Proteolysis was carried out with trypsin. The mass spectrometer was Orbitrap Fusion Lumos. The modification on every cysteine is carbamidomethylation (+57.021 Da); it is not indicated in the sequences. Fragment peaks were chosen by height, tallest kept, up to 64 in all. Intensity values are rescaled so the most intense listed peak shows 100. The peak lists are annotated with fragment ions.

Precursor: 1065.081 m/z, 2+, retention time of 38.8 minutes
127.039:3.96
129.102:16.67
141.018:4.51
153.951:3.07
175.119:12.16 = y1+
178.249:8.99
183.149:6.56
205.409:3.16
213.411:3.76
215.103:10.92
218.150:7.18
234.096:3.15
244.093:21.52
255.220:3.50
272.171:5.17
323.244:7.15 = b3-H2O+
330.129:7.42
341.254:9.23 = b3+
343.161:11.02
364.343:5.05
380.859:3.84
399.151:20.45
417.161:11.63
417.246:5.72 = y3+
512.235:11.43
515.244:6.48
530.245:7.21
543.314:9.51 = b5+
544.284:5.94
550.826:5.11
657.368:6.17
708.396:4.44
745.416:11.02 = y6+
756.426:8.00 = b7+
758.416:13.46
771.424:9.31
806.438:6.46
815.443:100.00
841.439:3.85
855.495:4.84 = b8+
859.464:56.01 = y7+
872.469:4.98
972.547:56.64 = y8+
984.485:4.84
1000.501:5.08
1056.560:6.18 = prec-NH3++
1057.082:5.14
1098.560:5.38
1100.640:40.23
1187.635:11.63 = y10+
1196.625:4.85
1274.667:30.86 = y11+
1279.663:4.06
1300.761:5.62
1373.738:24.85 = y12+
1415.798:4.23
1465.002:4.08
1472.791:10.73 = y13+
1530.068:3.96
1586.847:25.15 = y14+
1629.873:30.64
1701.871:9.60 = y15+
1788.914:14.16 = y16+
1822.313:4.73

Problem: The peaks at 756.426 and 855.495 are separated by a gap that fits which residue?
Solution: The peaks are 99.069 apart, matching valine (V) with residue mass 99.068.

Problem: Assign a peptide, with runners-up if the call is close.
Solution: KLVSN(+0.98)NVVSSQLNSQIIER - 0.98

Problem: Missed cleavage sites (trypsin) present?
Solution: 1, located after K1.

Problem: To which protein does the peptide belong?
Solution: TonB-dependent receptor (CTM50_08075, A0A2D3NC41), residues 55 to 73 (other genes whose proteins hold it: 12).

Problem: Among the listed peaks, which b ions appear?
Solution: b3, b5, b7 and b8.